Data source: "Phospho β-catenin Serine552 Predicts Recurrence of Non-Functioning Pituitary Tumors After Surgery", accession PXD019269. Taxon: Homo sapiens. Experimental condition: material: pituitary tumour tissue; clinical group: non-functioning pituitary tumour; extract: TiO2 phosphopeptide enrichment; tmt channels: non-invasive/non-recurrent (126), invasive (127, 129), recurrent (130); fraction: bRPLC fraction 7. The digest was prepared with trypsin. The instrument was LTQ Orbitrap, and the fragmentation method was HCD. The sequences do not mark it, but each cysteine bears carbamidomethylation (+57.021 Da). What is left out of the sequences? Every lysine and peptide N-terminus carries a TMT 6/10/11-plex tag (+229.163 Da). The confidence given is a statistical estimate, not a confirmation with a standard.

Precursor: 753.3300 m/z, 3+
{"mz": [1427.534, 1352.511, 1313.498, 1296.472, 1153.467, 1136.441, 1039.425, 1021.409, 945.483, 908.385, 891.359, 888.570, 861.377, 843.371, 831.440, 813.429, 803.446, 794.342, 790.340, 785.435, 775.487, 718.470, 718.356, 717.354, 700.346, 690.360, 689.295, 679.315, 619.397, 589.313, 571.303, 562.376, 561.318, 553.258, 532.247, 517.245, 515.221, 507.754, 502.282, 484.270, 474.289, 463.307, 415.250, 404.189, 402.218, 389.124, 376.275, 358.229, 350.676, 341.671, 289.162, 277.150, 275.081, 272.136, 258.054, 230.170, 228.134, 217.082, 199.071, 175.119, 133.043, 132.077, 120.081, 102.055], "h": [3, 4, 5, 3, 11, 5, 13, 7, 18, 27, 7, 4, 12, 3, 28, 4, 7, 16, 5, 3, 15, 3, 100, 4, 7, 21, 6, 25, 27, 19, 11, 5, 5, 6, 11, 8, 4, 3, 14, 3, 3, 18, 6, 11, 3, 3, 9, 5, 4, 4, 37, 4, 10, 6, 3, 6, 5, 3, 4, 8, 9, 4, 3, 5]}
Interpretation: GAGSSEINCNMNDFQDNR
Confidence: 0.99
Close rivals: -
Mods: only the fixed ones
Molecular formula: C86[13C]4H141N28[15N]O35S2
Calculated monoisotopic mass: 2256.9691 Da
Intensity explained: 76%
Cleavages seen: 16 of 17
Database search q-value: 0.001
Source protein: Intermembrane lipid transfer protein VPS13D (VPS13D, Q5THJ4)
Location: 3568-3585
Taxon: Homo sapiens
Neutral mass: 2256.968 Da
Order taken from the database: G1-A2
Matched peaks: 102.055 = immonium E, 120.081 = immonium F, 133.043 = immonium C(cam), 175.119 = y1, 199.071 = SE-H2O internal, 217.082 = SE internal, 228.134 = IN internal, 230.170 = cleaved tag, 272.136 = y2-NH3, 275.081 = NC internal, 289.162 = y2, 358.229 = b2, 389.124 = NCN internal, 404.189 = y3, 415.250 = b3, 474.289 = a4, 484.270 = b4-H2O, 502.282 = b4, 515.221 = y4-NH3, 532.247 = y4, 561.318 = a5, 571.303 = b5-H2O, 589.313 = b5, 679.315 = y5, 690.360 = a6, 700.346 = b6-H2O, 718.356 = b6, 794.342 = y6, 803.446 = a7, 813.429 = b7-H2O, 831.440 = b7, 891.359 = y7-NH3, 908.385 = y7, 945.483 = b8, 1021.409 = y8-H2O, 1039.425 = y8, 1136.441 = y9-NH3, 1153.467 = y9, 1296.472 = y10-NH3, 1313.498 = y10, 1427.534 = y11